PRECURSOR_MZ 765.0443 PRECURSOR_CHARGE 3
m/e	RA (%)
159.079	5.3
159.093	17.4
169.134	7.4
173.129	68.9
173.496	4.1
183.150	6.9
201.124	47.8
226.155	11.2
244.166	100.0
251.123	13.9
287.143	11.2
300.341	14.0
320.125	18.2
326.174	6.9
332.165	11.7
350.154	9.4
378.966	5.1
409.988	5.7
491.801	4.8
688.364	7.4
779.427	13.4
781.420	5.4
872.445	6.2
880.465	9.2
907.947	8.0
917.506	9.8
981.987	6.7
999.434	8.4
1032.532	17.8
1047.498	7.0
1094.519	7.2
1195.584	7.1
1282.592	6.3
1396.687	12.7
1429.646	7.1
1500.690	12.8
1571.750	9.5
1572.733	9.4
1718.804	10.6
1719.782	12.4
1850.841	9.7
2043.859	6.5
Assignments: 244.166 -> y2 +PK | 917.506 -> y8 | 1032.532 -> y9 +D | 1195.584 -> y10 +Y | 1396.687 -> y12 +NS | 872.445 -> y15(2+) +AYL | 907.947 -> y16(2+) +A | 201.124 -> b2 +SL | 332.165 -> b3 +M | 226.155 -> y2-18 | 173.129 -> a2 | 350.154 -> MFA internal
Candidate: SLMFAAYLNSYDTTLSRDPK - 0.90
Modifications: none | Molecular formula: C102H157N25O33S | Precursor mass error: +0.6 ppm | Backbone bonds with an ion: 9 of 19 | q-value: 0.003 | Protein match: P-type sodium-transporting ATPase4 (ATP4, A0A143ZZK9) | Residues: 546-565 | Protein's organism: Plasmodium falciparum | Observed mass: 2292.111 Da

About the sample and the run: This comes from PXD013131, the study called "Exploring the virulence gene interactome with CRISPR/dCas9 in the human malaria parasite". Origin (species): Plasmodium falciparum 3D7. The peptides come from proteins digested with trypsin. The spectra come from Q Exactive HF-X, and fragmentation was by HCD.